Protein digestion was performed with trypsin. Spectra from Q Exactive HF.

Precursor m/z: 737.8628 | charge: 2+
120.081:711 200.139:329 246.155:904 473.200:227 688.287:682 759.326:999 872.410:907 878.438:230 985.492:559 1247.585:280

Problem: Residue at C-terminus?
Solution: R = arginine.

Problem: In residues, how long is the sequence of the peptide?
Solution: 13 amino acid residues.

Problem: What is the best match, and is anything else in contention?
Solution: QVDFLIAPDDDAR (near certain)

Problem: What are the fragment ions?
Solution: y(2)+ 246.155 | y(6)+ 688.287 | y(7)+ 759.326 | y(8)+ 872.410 | y(9)+ 985.492 | y(11)+ 1247.585 | b(4)-NH3+ 473.200 | a(2)+ 200.139 | imm(F) 120.081